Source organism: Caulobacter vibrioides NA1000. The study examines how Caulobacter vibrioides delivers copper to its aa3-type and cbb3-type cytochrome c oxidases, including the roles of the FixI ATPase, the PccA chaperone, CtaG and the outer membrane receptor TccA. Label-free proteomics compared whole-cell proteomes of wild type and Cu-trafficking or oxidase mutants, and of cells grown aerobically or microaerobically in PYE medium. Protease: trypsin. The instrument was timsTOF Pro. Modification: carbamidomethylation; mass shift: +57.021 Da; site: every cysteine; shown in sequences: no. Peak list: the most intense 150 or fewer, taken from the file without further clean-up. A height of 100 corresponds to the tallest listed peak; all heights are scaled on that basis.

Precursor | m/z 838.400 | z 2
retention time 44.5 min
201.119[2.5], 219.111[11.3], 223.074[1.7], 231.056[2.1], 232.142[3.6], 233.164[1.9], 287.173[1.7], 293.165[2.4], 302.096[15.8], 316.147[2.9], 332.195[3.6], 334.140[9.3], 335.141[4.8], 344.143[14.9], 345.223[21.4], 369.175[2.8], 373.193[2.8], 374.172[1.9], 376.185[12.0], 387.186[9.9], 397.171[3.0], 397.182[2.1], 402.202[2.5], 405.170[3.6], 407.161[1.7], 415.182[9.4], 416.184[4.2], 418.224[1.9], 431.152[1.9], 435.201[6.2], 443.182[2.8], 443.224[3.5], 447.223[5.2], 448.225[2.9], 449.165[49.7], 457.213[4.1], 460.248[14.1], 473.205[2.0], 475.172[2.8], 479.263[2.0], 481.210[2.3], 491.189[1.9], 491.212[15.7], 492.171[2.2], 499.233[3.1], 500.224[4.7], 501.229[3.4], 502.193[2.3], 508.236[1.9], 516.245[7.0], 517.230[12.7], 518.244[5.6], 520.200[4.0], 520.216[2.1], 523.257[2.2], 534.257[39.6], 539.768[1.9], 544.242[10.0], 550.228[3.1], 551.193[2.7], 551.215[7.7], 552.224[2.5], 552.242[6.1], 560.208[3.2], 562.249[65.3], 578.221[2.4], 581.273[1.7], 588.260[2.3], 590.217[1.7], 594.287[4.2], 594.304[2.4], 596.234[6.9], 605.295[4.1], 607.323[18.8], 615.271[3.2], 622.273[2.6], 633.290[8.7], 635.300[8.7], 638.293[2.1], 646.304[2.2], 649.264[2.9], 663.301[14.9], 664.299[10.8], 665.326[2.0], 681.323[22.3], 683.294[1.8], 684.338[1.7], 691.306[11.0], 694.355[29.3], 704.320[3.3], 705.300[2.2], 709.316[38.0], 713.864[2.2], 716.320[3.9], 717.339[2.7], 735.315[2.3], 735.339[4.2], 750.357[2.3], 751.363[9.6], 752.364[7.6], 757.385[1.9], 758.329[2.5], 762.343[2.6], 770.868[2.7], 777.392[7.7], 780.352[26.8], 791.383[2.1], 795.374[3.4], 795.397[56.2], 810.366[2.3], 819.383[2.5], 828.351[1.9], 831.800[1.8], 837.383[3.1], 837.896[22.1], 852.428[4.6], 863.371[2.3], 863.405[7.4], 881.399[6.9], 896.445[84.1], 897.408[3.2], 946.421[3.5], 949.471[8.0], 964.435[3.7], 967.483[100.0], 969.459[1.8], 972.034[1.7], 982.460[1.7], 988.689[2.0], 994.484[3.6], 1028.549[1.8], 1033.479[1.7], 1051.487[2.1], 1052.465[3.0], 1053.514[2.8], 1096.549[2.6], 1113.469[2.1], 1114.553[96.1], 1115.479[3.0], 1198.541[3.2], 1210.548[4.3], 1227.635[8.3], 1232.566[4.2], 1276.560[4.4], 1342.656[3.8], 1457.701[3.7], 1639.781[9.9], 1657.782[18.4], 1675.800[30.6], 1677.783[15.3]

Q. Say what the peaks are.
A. 232.142: y2; 345.223: y3; 460.248: y4; 607.323: y5; 694.355: y6; 795.397: y7; 896.445: y8; 967.483: y9; 1114.553: y10; 1227.635: y11; 1342.656: y12; 1457.701: y13; 219.111: b2; 334.140: b3; 449.165: b4; 562.249: b5; 709.316: b6; 780.352: b7; 881.399: b8; 982.460: b9; 443.224: y4-NH3; 777.392: y7-H2O; 949.471: y9-H2O; 1096.549: y10-H2O; 431.152: b4-H2O; 544.242: b5-H2O; 691.306: b6-H2O; 762.343: b7-H2O; 863.405: b8-H2O; 964.435: b9-H2O; 1051.487: b10-H2O; 1198.541: b11-H2O; 534.257: a5; 681.323: a6; 752.364: a7; 1675.800: p; 302.096: int(ADD); 332.195: int(LFA); 344.143: int(DDL); 376.185: int(DLF); 415.182: int(ADDL); 447.223: int(DLFA); 491.212: int(DDLF); 335.141: b3 13C; 416.184: int(ADDL) 13C; 448.225: int(DLFA) 13C

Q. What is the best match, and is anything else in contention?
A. FADDLFATTSFDLGR
Confidence: high, 99%